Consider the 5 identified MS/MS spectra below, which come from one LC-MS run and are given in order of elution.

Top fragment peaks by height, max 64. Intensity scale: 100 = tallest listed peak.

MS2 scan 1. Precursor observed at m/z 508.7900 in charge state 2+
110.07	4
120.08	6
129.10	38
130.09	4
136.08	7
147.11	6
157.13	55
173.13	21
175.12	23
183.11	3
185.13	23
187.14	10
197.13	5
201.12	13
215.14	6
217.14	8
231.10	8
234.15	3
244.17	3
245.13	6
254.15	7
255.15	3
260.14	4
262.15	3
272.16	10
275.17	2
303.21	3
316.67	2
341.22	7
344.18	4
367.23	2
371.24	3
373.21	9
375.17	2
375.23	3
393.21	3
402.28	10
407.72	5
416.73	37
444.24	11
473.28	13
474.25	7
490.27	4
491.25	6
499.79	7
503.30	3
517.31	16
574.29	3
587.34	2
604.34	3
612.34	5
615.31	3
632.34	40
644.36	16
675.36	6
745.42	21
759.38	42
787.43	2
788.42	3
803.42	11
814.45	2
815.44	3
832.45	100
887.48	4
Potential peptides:
1) ALSLDDVKR - 99%
Bonds covered: 8 of 8
Source protein: Acid-sensing ion channel 1 (ASIC1, P78348)
Location: 485-493
Annotated peaks:
832.45  y7
157.13  a2
632.34  y5
416.73  y7++
185.13  b2
175.12  y1
745.42  y6
173.13  int(LS-CO)
517.31  y4
201.12  int(LS)
473.28  y8++
272.16  b3
402.28  y3
373.21  y6++
499.79  prec-H2O++
254.15  b3-H2O
407.72  y7-H2O++
183.11  int(LS-H2O)
303.21  y2
244.17  a3
814.45  y7-H2O
367.23  b4-H2O
316.67  y5++

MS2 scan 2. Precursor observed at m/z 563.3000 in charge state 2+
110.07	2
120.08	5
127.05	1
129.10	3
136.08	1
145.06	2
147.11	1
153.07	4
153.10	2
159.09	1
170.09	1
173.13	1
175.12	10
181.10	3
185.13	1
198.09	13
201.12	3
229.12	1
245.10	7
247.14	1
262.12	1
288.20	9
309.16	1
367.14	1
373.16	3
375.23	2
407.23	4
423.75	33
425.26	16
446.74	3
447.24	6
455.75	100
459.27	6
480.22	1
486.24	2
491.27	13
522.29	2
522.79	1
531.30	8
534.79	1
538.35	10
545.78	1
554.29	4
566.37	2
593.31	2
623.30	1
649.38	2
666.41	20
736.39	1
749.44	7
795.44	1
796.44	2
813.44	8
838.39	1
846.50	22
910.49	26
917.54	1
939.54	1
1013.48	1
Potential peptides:
1) GSAPM(ox)QLHLR - 99%
Bonds covered: 9 of 9
Source protein: Apolipoprotein M (APOM, O95445)
Location: 76-85
Annotated peaks:
455.75  y7++
423.75  y7-CH4SO++
910.49  y7
846.50  y7-CH4SO
666.41  y5
425.26  y3
491.27  y8++
198.09  b3-H2O
538.35  y4
175.12  y1
288.20  y2
531.30  prec-CH4SO++
813.44  y6
749.44  y6-CH4SO
245.10  int(PM(ox))
459.27  y8-CH4SO++
447.24  y7-NH3++
554.29  prec-H2O++
407.23  y6++
373.16  int(PM(ox)Q)
145.06  b2
375.23  y6-CH4SO++
649.38  y5-NH3
110.07  H immonium
486.24  int(PM(ox)QL)
736.39  int(PM(ox)QLHL)
917.54  y8-CH4SO
534.79  y9++
623.30  int(PM(ox)QLH)
838.39  b8
127.05  b2-H2O

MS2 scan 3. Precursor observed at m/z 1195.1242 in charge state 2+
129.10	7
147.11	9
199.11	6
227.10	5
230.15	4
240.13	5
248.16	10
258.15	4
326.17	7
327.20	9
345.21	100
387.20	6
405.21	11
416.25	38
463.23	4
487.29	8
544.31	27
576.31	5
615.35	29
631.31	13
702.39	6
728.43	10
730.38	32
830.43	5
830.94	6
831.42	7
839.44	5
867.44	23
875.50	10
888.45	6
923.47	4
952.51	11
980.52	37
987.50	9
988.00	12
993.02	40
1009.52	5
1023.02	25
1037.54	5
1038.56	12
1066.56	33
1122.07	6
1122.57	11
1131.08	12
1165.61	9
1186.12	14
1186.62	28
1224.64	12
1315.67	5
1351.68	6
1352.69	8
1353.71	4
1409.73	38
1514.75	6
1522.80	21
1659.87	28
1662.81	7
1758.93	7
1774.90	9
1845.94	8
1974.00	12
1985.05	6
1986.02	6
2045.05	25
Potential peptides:
1) KEFPEVHLGQWYFIAGAAPTK - 99%
Bonds covered: 19 of 20
Source protein: Apolipoprotein M (APOM, O95445)
Location: 37-57
Annotated peaks:
345.21  y3
993.02  y18++
416.25  y4
1409.73  y13
980.52  b8
1066.56  y19++
730.38  b6
615.35  y7
1186.62  prec-NH3++
1659.87  y15
544.31  y6
2045.05  b18
1023.02  b18++
867.44  b7
1522.80  y14
1186.12  prec-H2O++
631.31  b5
988.00  b17++ isotope
1131.08  y20++
1974.00  b17
1038.56  y10
1224.64  y11
405.21  b3
1122.57  y20-NH3++
875.50  y9
728.43  y8
248.16  y2
147.11  y1
1774.90  b14
987.50  b17++
1165.61  b10
327.20  y3-H2O
1352.69  b11 isotope
1845.94  b15
487.29  y5
326.17  int(PEV)
1758.93  y16
129.10  y1-H2O
831.42  b13++
1351.68  b11
702.39  a6
199.11  int(PT)
1514.75  b12
387.20  b3-H2O
830.94  y15++ isotope
1122.07  b20++
1037.54  b9
576.31  int(PEVHL)
240.13  b2-H2O
830.43  y15++
227.10  int(PE)
839.44  a7
463.23  int(PEVH)
258.15  b2
923.47  b15++
230.15  a2

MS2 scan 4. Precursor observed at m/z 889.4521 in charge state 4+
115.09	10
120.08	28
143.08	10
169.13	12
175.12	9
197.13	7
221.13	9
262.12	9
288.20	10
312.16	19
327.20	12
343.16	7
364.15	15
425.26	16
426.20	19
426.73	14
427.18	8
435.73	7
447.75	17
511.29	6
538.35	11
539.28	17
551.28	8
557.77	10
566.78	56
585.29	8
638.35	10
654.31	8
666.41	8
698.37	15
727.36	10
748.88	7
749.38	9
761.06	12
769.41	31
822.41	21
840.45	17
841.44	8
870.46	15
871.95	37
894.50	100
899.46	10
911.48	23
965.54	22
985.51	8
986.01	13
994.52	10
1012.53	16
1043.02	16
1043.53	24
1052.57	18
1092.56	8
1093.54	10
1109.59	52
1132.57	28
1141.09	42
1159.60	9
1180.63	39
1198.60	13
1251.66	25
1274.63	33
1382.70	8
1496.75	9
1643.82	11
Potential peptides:
1) AAPTKEELATFDPVDNIVFNMAAGSAPMQLHLR - 99%
Bonds covered: 25 of 32
Source protein: Apolipoprotein M (APOM, O95445)
Location: 53-85
Annotated peaks:
894.50  y7
1109.59  y10
1141.09  y21++
1180.63  y11
871.95  y16++
1274.63  b12
1132.57  y21-NH3++
120.08  F immonium
1251.66  y12
1043.53  y19++ isotope
911.48  b9
965.54  y8
822.41  y15++
312.16  int(DPV)
426.20  int(PVDN)
1052.57  y9
539.28  int(PVDNI)
447.75  y7++
840.45  b8
1043.02  y19++
1012.53  b10
425.26  y3
698.37  int(PTKEEL)
364.15  int(TFD)
986.01  y18++ isotope
1198.60  y22++
761.06  y21+++
327.20  int(PTK)
169.13  int(PV-CO)
1643.82  y15
538.35  y4
115.09  a2
288.20  y2
638.35  int(PVDNIV)
994.52  b10-H2O
727.36  b7
143.08  b2
1159.60  b11
175.12  y1
1496.75  y14
749.38  y14++ isotope
262.12  int(FN)
585.29  int(PTKEE)
985.51  y18++
666.41  y5
1092.56  y20++
1382.70  y13
197.13  int(PV)
748.88  y14++
343.16  int(DNI)

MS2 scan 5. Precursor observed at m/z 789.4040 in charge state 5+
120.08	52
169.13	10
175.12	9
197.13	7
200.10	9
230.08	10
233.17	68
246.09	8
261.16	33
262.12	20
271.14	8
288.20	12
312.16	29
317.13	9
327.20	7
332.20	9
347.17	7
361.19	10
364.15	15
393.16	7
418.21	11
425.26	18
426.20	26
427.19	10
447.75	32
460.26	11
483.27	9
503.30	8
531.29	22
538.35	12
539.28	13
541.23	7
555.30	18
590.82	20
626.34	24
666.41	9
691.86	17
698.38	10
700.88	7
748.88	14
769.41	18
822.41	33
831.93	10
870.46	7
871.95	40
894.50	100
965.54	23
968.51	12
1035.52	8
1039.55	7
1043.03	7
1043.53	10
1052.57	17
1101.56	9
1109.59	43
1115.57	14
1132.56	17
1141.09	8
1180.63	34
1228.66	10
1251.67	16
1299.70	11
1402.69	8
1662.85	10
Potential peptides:
1) FIAGAAPTKEELATFDPVDNIVFNMAAGSAPMQLHLR - 99%
Bonds covered: 25 of 36
Source protein: Apolipoprotein M (APOM, O95445)
Location: 49-85
Annotated peaks:
894.50  y7
233.17  a2
120.08  F immonium
1109.59  y10
871.95  y16++
1180.63  y11
261.16  b2
822.41  y15++
447.75  y7++
312.16  int(DPV)
426.20  int(PVDN)
626.34  y12++
965.54  y8
531.29  b6
590.82  y11++
262.12  int(FN)
425.26  y3
555.30  y10++
691.86  y13++
1052.57  y9
1251.67  y12
364.15  int(TFD)
748.88  y14++
1115.57  b11
539.28  int(PVDNI)
288.20  y2
538.35  y4
1299.70  b13
460.26  b5
1043.53  y19++ isotope
427.19  int(DPVD)
169.13  int(PV-CO)
361.19  int(VFN)
1662.85  b16
1228.66  b12
230.08  int(DN)
698.38  int(PTKEEL)
831.93  b16++
175.12  y1
666.41  y5
483.27  y8++
317.13  int(NMA)
200.10  int(AGA)
332.20  b3
503.30  a6
271.14  int(AGAA)
1035.52  b20-H2O++
1141.09  y21++
246.09  int(NM)
327.20  int(PTK)
1043.03  y19++
700.88  b14++
197.13  int(PV)
393.16  int(FNM)

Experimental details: Organism of origin: Homo sapiens. The experiment used HCD for fragmentation.